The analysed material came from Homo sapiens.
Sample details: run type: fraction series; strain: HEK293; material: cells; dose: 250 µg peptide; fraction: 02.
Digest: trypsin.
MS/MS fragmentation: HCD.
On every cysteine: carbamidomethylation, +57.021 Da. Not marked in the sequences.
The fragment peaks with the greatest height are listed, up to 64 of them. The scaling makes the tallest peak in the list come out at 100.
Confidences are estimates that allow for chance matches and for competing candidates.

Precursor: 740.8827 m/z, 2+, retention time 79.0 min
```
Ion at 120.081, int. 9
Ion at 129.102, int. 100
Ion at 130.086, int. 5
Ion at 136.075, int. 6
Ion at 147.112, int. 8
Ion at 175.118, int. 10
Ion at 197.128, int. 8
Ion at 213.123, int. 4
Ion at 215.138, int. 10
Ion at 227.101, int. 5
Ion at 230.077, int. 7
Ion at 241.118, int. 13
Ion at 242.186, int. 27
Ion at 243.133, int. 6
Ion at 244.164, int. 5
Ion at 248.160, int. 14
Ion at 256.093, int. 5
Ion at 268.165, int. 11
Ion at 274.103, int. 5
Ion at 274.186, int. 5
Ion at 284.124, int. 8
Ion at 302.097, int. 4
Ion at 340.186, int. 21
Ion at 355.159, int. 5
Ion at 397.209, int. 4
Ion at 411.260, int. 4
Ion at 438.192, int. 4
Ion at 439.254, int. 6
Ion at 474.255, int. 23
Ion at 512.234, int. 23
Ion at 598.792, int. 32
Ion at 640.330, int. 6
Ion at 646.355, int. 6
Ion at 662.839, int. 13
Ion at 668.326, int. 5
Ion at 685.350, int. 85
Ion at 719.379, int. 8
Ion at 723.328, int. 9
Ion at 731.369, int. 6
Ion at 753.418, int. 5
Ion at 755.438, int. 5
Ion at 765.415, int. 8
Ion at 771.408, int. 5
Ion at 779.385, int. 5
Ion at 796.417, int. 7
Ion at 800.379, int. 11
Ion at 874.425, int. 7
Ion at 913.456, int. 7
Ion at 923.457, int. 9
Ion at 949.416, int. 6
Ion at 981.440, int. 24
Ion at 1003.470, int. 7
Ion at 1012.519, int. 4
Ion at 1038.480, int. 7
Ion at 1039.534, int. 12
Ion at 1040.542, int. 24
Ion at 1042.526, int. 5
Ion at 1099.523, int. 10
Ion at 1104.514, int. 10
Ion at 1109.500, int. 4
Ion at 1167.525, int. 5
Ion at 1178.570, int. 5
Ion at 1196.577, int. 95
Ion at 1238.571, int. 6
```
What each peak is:
147.112	y1 +K
248.160	y2 +T
474.255	y4 +PE
685.350	y6 +PN
800.379	y7 +D
913.456	y8 +I
1099.523	y10 +GE
1196.577	y11 +P
598.792	y11++
662.839	y12++ +K
796.417	b7
130.086	y1-NH3
668.326	y6-NH3
1178.570	y11-H2O
268.165	b2-NH3
779.385	b7-NH3
129.102	a1
215.138	internal EI-CO
227.101	internal PE
243.133	internal EI
284.124	internal PGE
397.209	internal PGEI
512.234	internal PGEID
Possible sequences:
1. [Carbamyl]-LKPGEIDPNPETK (confident, 99%)
Modifications: carbamylation on the N-terminus
Molecular formula: C64H105N17O23
Error: -4.1 ppm
Intensity explained: 59%
Cleavages seen: 9 of 12
Protein: Cell division cycle 5-like protein (CDC5L, Q99459)
Location: 123-135
Species: Homo sapiens
Precursor neutral mass: 1479.751 Da